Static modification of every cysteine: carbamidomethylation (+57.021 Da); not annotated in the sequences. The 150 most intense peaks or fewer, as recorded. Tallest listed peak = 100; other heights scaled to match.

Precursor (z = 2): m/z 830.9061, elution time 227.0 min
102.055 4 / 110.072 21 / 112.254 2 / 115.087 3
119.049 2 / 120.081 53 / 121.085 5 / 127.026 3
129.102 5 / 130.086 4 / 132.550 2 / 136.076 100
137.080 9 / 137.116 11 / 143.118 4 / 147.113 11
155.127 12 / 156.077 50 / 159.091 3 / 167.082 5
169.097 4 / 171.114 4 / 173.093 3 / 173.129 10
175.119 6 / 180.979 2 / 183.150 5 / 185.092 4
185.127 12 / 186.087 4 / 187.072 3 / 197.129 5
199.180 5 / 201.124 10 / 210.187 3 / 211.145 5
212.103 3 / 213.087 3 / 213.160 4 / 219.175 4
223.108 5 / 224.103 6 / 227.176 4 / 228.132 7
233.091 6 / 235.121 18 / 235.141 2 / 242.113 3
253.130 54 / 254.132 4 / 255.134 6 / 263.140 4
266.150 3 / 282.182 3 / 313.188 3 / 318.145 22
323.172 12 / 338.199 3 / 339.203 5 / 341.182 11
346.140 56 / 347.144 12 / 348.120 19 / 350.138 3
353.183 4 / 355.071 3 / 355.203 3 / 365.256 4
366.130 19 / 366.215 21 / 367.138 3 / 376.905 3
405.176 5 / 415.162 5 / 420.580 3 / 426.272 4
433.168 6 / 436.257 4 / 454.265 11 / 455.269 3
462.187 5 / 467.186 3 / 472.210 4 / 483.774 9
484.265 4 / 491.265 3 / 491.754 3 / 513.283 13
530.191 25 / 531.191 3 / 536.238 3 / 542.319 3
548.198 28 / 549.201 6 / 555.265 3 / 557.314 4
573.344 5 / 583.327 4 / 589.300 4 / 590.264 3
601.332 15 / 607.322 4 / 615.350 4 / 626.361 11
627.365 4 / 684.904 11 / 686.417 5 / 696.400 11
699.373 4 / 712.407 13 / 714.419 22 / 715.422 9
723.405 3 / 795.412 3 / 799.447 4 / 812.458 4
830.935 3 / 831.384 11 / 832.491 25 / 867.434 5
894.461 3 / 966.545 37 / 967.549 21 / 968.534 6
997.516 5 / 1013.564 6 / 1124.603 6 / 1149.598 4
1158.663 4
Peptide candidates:
1) [-17.0265]-QAYSDFPGSVLFLPH 99%
Formula: C80H109N17O22
Calculated monoisotopic mass: 1659.7933 Da
Matched intensity: 60%
Backbone bonds with an ion: 10 of 14
From protein: Membrane-spanning 4-domains subfamily A member 6A (MS4A6A, Q9H2W1)
Position in protein: 210-224
Species: Homo sapiens
Measured neutral mass: 1659.798 Da
Order not fixed by the main ion series: Q1-Y3, P7-G8, S9-V10
Annotated peaks: 136.076 [imm. Y], 346.140 [b(3)], 253.130 [y(2)], 120.081 [imm. F], 156.077 [y(1)], 966.545 [y(9)], 548.198 [b(5)], 530.191 [b(5)-H2O], 318.145 [a(3)], 366.215 [y(3)], 967.549 [y(9) M+1], 110.072 [imm. H], 366.130 [internal-YSD], 348.120 [internal-YSD-H2O], 235.121 [y(2)-H2O], 601.332 [internal-PGSVLF], 513.283 [y(4)], 347.144 [b(3) M+1], 626.361 [y(5)], 454.265 [internal-PGSVL], 341.182 [internal-PGSV], 137.080 [imm. Y M+1], 483.774 [y(9)^2], 549.201 [b(5) M+1], 433.168 [b(4)], 224.103 [internal-PGS-H2O], 183.150 [internal-LP-CO], 211.145 [internal-LP], 121.085 [imm. F M+1], 415.162 [b(4)-H2O], 405.176 [a(4)], 254.132 [y(2) M+1], 557.314 [y(10)^2], 627.365 [y(5) M+1], 213.160 [internal-VL], 812.458 [y(7)], 242.113 [internal-PGS], 350.138 [internal-SDF], 455.269 [internal-PGSVL M+1], 531.191 [b(5)-H2O M+1]

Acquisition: Material from Homo sapiens was analysed. Fragmentation = HCD.